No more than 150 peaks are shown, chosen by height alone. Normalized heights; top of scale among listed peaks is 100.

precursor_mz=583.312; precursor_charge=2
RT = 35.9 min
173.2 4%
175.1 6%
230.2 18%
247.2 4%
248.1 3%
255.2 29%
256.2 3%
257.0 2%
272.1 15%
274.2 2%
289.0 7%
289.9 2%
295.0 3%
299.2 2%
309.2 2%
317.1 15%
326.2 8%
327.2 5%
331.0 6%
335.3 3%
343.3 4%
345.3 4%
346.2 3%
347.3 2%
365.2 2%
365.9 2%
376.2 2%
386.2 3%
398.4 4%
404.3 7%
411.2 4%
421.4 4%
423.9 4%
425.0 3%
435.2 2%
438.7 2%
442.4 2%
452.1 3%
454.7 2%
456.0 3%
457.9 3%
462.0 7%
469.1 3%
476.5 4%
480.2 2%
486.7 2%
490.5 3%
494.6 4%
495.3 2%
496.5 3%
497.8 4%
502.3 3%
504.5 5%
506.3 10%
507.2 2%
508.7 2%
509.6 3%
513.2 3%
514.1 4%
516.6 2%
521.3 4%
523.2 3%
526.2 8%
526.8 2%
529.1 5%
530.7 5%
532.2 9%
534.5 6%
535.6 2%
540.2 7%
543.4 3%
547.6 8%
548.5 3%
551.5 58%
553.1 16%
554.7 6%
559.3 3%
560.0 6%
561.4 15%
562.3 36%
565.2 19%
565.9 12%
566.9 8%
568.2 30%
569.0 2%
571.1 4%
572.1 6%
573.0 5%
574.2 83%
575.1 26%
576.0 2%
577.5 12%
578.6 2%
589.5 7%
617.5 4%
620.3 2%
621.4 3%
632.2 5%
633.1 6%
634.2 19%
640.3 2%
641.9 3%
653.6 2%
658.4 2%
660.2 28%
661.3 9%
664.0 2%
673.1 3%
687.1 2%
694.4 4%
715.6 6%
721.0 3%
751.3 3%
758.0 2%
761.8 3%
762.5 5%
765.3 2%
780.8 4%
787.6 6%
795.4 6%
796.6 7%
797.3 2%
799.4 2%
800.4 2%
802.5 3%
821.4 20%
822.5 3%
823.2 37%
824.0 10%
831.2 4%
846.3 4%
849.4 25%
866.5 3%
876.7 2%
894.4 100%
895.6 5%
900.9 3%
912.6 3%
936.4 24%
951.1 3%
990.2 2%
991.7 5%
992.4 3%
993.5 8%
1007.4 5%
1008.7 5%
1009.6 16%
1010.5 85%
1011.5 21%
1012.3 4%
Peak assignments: 175.1 -> y1 +R | 272.1 -> y2 +P | 506.3 -> y4 +YA | 634.2 -> y6 +GA | 849.4 -> y8 +SQ | 317.1 -> b1 +(tmt)-S | 532.2 -> b3 +SQ | 660.2 -> b5 +GA | 823.2 -> b6 +Y | 894.4 -> b7 +A | 255.2 -> y2-NH3 | 386.2 -> b2-H2O | 376.2 -> a2 | 574.2 -> precursor-H2O++ | 507.2 -> y4 isotope | 661.3 -> b5 isotope
Leading candidate: (tmt)-SSQGAYAPR (confidence 99%)
Mods: a TMT 6/10/11-plex tag on the N-terminus | Chemical formula: C47[13C]4H81N14[15N]O16 | Monoisotopic mass: 1164.6090 Da | Explained intensity: 31% | Backbone bonds with an ion: 6 of 8 | Protein: HECT E3 ubiquitin ligase (PAPYR_1323, A0ABQ8UTH5) | Position in protein: 4072-4080 | Neutral mass: 1164.609 Da | Termini: one end was not made by the enzyme | Order not fixed by the main ion series: S2-Q3, G4-A5

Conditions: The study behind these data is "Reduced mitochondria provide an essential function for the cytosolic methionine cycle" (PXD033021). The analysed material came from Paratrimastix pyriformis. The sample: material: cells; tmt channels: differential centrifugation subcellular fractions (LOPIT). The digest was prepared with trypsin. Fragmentation by CID; spectra measured on Orbitrap Fusion. Fragment m/z values are accurate only to about 0.5.